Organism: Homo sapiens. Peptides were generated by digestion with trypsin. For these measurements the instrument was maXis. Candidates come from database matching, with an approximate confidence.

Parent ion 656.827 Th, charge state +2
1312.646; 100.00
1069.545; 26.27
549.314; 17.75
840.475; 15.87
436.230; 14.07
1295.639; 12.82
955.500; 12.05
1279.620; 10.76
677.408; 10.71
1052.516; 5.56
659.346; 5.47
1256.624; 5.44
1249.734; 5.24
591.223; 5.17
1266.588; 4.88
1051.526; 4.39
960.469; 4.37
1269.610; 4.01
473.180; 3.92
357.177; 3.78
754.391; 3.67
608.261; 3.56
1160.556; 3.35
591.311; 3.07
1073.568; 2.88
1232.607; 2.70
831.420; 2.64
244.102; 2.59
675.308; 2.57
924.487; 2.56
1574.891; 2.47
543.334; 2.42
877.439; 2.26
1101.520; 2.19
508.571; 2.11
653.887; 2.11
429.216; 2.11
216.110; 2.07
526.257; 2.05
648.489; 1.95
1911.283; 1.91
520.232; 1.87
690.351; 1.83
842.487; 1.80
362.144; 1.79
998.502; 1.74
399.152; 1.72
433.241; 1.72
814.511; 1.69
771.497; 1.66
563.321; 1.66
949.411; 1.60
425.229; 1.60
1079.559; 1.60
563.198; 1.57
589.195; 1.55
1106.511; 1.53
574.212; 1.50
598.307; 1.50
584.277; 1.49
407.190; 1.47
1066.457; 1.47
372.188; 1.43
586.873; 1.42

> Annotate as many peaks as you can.
436.230 is y4, 549.314 is y5 +L, 677.408 is y6 +K, 840.475 is y7 +Y, 955.500 is y8 +D, 1069.545 is y9 +N, 473.180 is b4, 1051.526 is y9-H2O, 1052.516 is y9-NH3, 216.110 is a2, 1312.646 is precursor, 407.190 is int. DYK

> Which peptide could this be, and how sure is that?
GWNDYKLGFGR
Chance of being right: 99%

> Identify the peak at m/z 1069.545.
Ion: y9. m/z: 1069.545. Corresponds to the last 9 residues (NDYKLGFGR), charge 1+.

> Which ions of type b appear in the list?
b4.